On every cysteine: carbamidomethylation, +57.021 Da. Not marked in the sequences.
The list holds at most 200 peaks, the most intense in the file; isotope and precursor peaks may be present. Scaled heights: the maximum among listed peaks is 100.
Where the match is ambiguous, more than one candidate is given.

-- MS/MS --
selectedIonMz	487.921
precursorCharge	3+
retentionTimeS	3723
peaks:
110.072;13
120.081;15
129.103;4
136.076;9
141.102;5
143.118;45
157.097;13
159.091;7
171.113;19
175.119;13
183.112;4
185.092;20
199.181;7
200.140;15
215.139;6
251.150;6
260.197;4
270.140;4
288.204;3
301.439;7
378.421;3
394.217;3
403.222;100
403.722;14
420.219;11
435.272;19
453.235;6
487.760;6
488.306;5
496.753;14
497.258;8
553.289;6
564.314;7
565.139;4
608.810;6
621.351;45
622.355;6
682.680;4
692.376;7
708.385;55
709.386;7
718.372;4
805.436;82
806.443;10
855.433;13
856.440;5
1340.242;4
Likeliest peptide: NLEIHYQEFLR
Estimated confidence: confident, 99%
Source protein: Desmoplakin-A (dspa, A0A8M2BID5)
Residues: 597-607
Observed mass: 1460.741 Da
Identified fragments: [(175.12, "y1"), (288.20, "y2"), (435.27, "y3"), (564.31, "y4"), (692.38, "y5"), (855.43, "y6"), (496.75, "y7^2+"), (553.29, "y8^2+"), (608.81, "y9-H2O^2+"), (453.24, "b4-NH3"), (200.14, "a2"), (110.07, "immonium H"), (120.08, "immonium F"), (136.08, "immonium Y"), (497.26, "y7^2+ isotope"), (856.44, "y6 isotope")]

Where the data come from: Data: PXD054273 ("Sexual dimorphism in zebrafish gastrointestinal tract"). The origin of the sample is Danio rerio. Recorded for this sample: material: gastrointestinal tract. The protease used was trypsin. The instrument in this experiment was Q Exactive HF; ions were fragmented by HCD.